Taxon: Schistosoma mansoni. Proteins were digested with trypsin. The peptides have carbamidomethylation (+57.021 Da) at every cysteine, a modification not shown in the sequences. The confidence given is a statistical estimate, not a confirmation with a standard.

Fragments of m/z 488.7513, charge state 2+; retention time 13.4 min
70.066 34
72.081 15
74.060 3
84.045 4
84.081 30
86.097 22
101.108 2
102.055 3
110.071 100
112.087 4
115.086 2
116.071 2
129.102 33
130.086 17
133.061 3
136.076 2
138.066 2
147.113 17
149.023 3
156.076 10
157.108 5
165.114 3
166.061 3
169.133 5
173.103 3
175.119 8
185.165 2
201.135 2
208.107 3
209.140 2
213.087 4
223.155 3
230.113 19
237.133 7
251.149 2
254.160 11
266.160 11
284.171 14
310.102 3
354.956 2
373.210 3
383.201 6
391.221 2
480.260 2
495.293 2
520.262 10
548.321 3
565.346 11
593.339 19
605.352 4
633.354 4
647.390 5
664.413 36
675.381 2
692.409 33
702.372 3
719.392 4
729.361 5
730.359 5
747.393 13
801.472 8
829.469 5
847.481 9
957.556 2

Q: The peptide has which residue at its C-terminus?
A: The residue is asparagine (N).

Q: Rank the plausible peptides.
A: RPHEINPN (confident, 98%)

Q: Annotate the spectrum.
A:
70.066,imm. P
84.045,imm. E-H2O
86.097,imm. L/I
102.055,imm. E
110.071,imm. H
112.087,imm. R-NH3
133.061,y_1
213.087,y_2-NH3
230.113,y_2
237.133,b_2-NH3
254.160,b_2
373.210,b_3-H2O
391.221,b_3
520.262,b_4
605.352,a_5
633.354,b_5
719.392,a_6
730.359,b_6-NH3
747.393,b_6

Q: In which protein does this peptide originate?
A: Calpain (P27730), residues 126 to 133; it is shared, with other genes numbering 1.

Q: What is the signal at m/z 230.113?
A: m/z 230.113 = y_2; the last 2 residues (PN), charge 1+.